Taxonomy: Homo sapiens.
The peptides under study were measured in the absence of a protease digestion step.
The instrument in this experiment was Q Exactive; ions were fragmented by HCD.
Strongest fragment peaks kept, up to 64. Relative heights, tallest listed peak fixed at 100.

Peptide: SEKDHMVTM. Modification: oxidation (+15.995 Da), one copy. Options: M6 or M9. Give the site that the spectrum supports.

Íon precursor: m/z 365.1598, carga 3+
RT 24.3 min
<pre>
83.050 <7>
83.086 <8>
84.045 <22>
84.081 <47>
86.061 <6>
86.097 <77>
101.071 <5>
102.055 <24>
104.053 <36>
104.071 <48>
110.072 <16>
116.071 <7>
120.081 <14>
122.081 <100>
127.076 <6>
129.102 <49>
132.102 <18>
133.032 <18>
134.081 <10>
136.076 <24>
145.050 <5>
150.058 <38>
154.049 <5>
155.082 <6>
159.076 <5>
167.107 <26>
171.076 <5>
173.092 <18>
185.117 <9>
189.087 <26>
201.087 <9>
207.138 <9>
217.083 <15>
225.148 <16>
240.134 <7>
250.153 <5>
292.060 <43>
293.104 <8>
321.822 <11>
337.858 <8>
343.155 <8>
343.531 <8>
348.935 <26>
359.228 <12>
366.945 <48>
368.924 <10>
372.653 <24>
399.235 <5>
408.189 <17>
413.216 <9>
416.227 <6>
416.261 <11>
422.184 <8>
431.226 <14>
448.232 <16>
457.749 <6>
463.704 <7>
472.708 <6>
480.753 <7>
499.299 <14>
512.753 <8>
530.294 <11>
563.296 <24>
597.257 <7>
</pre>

The modification resides on M6; written in full, SEKDHM[+15.9949]VTM. When tested against y1 at 150.058, b6++ at 372.653 and b7++ at 422.184, the placement at M6 holds and the placement at M9 does not.

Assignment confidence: 99%
Labelled peaks:
84.08 imm. K-NH3
150.06 y1
104.05 imm. M
189.09 a2
372.65 b6++
102.06 imm. E
84.05 imm. E-H2O
173.09 b3++
110.07 imm. H
217.08 b2
422.18 b7++
463.70 b8-H2O++
597.26 b5
472.71 b8++